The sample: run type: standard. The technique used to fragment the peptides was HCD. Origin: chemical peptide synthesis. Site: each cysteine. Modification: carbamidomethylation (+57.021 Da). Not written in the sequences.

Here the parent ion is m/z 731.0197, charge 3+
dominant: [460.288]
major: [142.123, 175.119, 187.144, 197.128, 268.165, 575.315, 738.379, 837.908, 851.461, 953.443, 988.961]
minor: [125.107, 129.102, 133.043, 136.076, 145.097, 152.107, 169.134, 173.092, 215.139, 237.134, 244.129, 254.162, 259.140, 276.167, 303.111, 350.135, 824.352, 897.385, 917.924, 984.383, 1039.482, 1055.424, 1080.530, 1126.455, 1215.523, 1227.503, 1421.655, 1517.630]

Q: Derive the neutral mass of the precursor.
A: Using (m/z − 1.00728) × 3, the mass is 2190.037 Da.

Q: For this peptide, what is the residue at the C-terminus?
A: Arginine (R)

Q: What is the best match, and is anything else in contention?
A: LTAACPRPEDNDLYDAITR [99%]

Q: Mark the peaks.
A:
immonium C(cam): 133.043
immonium Y: 136.076
internal-TA-CO: 145.097
internal-TA: 173.092
y1: 175.119
a2: 187.144
b2-H2O: 197.128
b2: 215.139
internal-TAA: 244.129
internal-PR: 254.162
y2-NH3: 259.140
b3-H2O: 268.165
y2: 276.167
internal-AAC: 303.111
internal-YDA: 350.135
y4: 460.288
y5: 575.315
y6: 738.379
y14(2+): 837.908
y7: 851.461
y15(2+): 917.924
y16(2+): 953.443
y17(2+): 988.961
y18(2+): 1039.482
y9: 1080.530
y12: 1421.655

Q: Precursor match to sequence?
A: m/z calculated: 731.0198. Resulting error: -0.1 ppm.

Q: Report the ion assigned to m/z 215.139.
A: Identity of m/z 215.139: b2 - the first 2 residues (LT), charge 1+.